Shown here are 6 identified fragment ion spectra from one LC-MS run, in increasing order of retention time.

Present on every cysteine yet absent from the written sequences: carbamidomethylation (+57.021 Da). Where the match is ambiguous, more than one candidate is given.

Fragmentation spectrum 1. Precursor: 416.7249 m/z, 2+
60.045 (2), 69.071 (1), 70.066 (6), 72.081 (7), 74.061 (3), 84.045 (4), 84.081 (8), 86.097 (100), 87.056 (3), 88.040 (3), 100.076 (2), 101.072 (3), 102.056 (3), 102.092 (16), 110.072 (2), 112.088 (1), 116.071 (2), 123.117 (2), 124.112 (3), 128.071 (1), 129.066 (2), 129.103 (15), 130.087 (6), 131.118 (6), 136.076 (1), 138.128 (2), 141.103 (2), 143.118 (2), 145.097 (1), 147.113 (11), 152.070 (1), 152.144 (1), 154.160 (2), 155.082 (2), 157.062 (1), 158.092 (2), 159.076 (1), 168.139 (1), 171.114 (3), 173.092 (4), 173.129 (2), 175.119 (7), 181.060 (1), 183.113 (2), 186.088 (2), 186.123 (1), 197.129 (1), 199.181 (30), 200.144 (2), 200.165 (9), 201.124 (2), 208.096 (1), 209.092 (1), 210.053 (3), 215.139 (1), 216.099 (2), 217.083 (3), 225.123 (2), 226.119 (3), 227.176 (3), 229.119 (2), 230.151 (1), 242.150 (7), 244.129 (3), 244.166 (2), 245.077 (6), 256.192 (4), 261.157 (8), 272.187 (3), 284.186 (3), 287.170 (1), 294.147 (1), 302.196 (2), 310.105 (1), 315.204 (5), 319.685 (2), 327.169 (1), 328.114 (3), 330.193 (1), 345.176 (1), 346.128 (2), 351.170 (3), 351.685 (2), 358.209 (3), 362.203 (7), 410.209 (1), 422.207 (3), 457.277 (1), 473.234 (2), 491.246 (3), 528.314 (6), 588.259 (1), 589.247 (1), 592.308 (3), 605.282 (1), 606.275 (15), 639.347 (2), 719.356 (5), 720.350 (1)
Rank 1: LIDETNK, 99%
Annotation:
m/z 74.061: immonium T
m/z 84.045: immonium E-H2O
m/z 84.081: immonium K-NH3
m/z 86.097: immonium L/I
m/z 87.056: immonium N
m/z 88.040: immonium D
m/z 102.056: immonium E
m/z 129.103: y1-H2O
m/z 130.087: y1-NH3
m/z 147.113: y1
m/z 199.181: a2
m/z 201.124: internal ID-CO
m/z 216.099: internal TN
m/z 217.083: internal DE-CO
m/z 227.176: b2
m/z 229.119: internal ID
m/z 244.129: y2-NH3
m/z 245.077: internal DE
m/z 261.157: y2
m/z 345.176: y3-NH3
m/z 362.203: y3
m/z 473.234: y4-H2O
m/z 491.246: y4
m/z 588.259: y5-H2O
m/z 589.247: y5-NH3
m/z 606.275: y5
m/z 719.356: y6

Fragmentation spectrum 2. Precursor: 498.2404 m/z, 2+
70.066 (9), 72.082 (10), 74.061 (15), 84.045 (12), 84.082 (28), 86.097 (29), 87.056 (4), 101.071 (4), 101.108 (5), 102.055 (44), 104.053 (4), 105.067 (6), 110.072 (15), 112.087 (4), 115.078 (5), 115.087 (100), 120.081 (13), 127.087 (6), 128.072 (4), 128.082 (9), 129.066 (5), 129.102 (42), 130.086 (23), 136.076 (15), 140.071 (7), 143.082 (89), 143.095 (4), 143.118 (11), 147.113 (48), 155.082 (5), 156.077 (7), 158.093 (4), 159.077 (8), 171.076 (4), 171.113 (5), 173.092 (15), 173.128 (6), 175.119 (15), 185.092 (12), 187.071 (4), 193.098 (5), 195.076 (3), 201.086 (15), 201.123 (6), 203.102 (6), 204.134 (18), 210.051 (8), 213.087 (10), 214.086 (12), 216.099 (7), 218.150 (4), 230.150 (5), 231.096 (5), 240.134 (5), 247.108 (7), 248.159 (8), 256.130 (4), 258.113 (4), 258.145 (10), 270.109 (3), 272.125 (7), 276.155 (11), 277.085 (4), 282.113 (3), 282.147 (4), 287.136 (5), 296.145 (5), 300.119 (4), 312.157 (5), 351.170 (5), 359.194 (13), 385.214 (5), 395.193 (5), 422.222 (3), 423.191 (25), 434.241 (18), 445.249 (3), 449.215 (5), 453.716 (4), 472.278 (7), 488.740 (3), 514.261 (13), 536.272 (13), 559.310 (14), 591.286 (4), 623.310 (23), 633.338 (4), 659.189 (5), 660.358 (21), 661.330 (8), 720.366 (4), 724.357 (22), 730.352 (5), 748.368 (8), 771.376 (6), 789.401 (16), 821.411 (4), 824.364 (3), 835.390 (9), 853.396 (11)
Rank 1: AAETSLM[Oxidation]EK, 99%
Annotation:
m/z 74.061: immonium T
m/z 84.045: immonium E-H2O
m/z 84.082: immonium K-NH3
m/z 86.097: immonium L/I
m/z 101.108: immonium K
m/z 102.055: immonium E
m/z 104.053: immonium M
m/z 115.087: a2
m/z 129.102: y1-H2O
m/z 130.086: y1-NH3
m/z 143.082: b2
m/z 147.113: y1
m/z 258.145: y2-H2O
m/z 272.125: b3
m/z 276.155: y2
m/z 312.157: y5++
m/z 359.194: y3-CH4SO
m/z 423.191: y3
m/z 453.716: y8-H2O++
m/z 472.278: y4-CH4SO
m/z 536.272: y4
m/z 559.310: y5-CH4SO
m/z 623.310: y5
m/z 660.358: y6-CH4SO
m/z 724.357: y6
m/z 789.401: y7-CH4SO
m/z 835.390: y7-H2O
m/z 853.396: y7

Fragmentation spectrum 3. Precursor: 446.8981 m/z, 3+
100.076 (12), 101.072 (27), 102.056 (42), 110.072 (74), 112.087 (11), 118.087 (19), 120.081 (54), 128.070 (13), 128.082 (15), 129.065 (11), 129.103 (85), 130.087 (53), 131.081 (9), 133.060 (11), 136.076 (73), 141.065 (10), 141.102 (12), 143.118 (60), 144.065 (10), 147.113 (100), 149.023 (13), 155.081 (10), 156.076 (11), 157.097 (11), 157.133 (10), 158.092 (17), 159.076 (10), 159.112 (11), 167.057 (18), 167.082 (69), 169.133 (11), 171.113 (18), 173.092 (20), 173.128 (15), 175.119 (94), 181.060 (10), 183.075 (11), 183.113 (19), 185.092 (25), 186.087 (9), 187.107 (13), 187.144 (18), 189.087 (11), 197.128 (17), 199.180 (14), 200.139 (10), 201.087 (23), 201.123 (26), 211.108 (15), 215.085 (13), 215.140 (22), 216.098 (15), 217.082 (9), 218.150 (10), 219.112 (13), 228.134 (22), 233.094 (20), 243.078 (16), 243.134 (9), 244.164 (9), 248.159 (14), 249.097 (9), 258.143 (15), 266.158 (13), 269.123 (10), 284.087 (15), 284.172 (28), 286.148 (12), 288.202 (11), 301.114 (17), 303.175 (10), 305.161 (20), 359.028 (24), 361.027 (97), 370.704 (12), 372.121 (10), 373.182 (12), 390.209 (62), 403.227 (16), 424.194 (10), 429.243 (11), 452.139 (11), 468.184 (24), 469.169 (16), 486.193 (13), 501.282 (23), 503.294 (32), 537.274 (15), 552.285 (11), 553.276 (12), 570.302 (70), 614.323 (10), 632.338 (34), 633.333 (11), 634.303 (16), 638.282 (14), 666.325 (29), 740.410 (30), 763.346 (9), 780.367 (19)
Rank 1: QGDQGIGIGTQHK, 99%
Annotation:
m/z 101.072: a1
m/z 110.072: immonium H
m/z 129.103: y1-H2O
m/z 130.087: y1-NH3
m/z 147.113: y1
m/z 158.092: a2
m/z 186.087: b2
m/z 228.134: internal GIG
m/z 284.087: b3-NH3
m/z 284.172: y2
m/z 301.114: b3
m/z 370.704: y7++
m/z 424.194: internal GTQH
m/z 468.184: b5-H2O
m/z 469.169: b5-NH3
m/z 486.193: b5
m/z 552.285: y5-H2O
m/z 553.276: y5-NH3
m/z 570.302: y5
m/z 638.282: b7-H2O
m/z 740.410: y7

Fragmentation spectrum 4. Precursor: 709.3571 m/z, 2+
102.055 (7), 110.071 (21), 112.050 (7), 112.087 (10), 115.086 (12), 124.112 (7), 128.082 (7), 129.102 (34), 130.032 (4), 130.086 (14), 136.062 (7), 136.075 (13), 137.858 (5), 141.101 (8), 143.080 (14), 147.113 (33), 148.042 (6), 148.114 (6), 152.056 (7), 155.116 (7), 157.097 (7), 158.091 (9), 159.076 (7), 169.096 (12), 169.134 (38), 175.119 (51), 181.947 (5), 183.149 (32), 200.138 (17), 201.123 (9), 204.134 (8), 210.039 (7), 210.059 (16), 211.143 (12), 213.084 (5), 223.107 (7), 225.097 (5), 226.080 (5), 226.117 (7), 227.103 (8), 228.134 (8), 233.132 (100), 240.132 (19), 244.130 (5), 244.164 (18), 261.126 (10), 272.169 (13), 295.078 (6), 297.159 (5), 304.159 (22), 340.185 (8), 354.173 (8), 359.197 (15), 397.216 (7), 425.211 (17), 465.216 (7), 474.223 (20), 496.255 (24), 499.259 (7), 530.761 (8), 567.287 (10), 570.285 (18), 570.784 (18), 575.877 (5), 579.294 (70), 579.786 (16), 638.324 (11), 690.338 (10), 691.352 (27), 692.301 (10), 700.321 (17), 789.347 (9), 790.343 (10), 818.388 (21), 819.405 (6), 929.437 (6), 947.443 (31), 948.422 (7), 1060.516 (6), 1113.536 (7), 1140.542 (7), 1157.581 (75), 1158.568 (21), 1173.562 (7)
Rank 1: M[Oxidation]IPIEGAGHHSPR, 99%
Annotation:
m/z 102.055: immonium E
m/z 110.071: immonium H
m/z 112.087: immonium R-NH3
m/z 158.091: y1-NH3
m/z 175.119: y1
m/z 183.149: internal IP-CO
m/z 211.143: internal IP
m/z 225.097: internal HS
m/z 233.132: a2
m/z 261.126: b2
m/z 272.169: y2
m/z 340.185: internal PIE
m/z 359.197: y3
m/z 465.216: y9-H2O++
m/z 474.223: y9++
m/z 496.255: y4
m/z 530.761: y10++
m/z 570.285: y11-H2O++
m/z 570.784: y11-NH3++
m/z 579.294: y11++
m/z 690.338: y6
m/z 818.388: y8
m/z 929.437: y9-H2O
m/z 947.443: y9
m/z 1060.516: y10
m/z 1140.542: y11-NH3
m/z 1157.581: y11

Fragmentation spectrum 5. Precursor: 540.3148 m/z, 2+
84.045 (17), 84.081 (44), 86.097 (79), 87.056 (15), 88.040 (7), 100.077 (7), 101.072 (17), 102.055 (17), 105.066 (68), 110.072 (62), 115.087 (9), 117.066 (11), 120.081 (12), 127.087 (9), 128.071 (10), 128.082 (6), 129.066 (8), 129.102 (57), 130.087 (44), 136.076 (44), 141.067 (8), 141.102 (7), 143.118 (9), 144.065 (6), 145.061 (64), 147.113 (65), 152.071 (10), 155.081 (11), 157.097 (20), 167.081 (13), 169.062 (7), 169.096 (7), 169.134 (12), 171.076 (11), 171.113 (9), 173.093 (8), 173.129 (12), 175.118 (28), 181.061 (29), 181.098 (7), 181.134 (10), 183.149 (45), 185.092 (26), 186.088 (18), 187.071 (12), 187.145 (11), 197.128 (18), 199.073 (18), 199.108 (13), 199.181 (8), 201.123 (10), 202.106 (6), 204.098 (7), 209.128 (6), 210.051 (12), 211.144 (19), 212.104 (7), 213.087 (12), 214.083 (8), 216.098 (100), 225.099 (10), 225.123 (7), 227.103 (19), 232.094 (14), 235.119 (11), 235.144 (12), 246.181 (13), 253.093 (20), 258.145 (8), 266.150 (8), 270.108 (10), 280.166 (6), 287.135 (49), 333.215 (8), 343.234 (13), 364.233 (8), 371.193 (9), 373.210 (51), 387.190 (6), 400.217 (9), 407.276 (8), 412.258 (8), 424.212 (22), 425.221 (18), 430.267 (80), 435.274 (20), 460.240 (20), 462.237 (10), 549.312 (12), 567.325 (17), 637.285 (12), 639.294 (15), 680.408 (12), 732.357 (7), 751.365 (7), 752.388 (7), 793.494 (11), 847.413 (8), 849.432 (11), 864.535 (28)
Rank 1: SQALLHPSVK, 99%
Annotation:
m/z 84.045: immonium Q-NH3
m/z 84.081: immonium K-NH3
m/z 86.097: immonium L/I
m/z 101.072: immonium Q
m/z 110.072: immonium H
m/z 129.102: y1-H2O
m/z 130.087: y1-NH3
m/z 147.113: y1
m/z 199.073: b2-NH3
m/z 216.098: b2
m/z 246.181: y2
m/z 270.108: b3-NH3
m/z 287.135: b3
m/z 333.215: y3
m/z 364.233: internal LLH
m/z 400.217: b4
m/z 412.258: y4-H2O
m/z 430.267: y4
m/z 435.274: internal ALLH
m/z 549.312: y5-H2O
m/z 567.325: y5
m/z 680.408: y6
m/z 793.494: y7
m/z 864.535: y8

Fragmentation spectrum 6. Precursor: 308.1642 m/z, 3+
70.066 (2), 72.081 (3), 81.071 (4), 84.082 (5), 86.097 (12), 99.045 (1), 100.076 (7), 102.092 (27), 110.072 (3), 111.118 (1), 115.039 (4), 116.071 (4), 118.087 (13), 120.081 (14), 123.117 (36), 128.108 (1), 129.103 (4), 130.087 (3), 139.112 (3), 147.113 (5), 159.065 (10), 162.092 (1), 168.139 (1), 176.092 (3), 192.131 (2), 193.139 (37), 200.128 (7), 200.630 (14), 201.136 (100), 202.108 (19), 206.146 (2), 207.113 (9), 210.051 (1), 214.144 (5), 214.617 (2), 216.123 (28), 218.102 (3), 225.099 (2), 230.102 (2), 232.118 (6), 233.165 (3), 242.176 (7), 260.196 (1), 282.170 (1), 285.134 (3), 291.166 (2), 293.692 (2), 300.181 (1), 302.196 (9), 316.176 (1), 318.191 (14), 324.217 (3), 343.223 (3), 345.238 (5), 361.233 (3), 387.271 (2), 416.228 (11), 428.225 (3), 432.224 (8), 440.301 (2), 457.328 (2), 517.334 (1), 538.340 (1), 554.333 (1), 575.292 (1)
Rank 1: SFLFHSGK, 90%
Annotation:
m/z 84.082: immonium K-NH3
m/z 86.097: immonium L/I
m/z 110.072: immonium H
m/z 120.081: immonium F
m/z 129.103: y1-H2O
m/z 130.087: y1-NH3
m/z 147.113: y1
m/z 207.113: a2
m/z 214.617: y4++
m/z 291.166: y3
m/z 428.225: y4
m/z 575.292: y5

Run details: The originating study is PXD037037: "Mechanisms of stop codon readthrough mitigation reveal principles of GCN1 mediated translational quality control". Organisms in this study: Caenorhabditis elegans and Homo sapiens. Worm lysates were used for GFP-Trap or UV-crosslinked biotinylated-probe mRNA pull-down. Bound proteins were digested on-bead with the iST kit (trypsin) and measured label-free on a Q Exactive HF. The protease here was trypsin. MS instrument: Q Exactive HF | fragmentation: HCD.